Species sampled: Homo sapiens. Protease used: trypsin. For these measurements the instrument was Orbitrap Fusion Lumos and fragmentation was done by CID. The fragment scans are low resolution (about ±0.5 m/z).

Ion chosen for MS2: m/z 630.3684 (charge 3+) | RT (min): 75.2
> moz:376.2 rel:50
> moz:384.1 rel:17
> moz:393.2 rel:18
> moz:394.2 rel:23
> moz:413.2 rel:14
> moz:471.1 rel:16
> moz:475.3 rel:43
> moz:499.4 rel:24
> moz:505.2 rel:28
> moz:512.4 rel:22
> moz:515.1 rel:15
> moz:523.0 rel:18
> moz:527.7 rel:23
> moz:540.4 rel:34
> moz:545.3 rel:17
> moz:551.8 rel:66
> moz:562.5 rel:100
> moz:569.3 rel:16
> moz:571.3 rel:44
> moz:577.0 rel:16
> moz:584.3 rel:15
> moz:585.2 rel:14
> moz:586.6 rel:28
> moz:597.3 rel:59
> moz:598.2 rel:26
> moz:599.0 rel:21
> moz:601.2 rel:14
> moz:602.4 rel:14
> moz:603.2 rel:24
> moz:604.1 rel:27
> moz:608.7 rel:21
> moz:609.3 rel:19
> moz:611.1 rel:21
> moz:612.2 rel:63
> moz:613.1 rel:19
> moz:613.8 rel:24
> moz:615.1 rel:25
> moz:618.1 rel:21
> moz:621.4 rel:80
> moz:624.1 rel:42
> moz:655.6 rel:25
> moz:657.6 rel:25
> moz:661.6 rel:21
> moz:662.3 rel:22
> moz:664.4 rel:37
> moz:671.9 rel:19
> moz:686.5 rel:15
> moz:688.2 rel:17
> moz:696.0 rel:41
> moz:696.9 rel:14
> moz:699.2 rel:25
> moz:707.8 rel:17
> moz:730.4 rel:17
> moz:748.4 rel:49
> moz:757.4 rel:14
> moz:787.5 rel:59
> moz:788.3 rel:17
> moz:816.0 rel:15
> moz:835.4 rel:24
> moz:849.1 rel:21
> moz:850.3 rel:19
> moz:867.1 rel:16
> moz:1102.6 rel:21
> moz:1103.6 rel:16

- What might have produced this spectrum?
  VSDQK[TMT6plex]PLGSWSVK[TMT6plex] (99%)

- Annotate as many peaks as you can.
  - 562.5: y3 or b9-H2O^2
- 551.8: y8^2
- 597.3: y12^3
- 787.5: b5
- 376.2: y1
- 748.4: y4
- 571.3: b9^2
- 475.3: y2
- 664.4: b10^2
- 499.4: b7^2
- 835.4: y5
- 527.7: b8^2
- 394.2: b5^2
- 1102.6: y8
- 707.8: b11^2
- 545.3: y3-NH3
- 730.4: y9^2 or y4-H2O
- 1103.6: y8+i
- 757.4: b12^2

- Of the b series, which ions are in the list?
  b5, b7, b8, b9, b10, b11 and b12.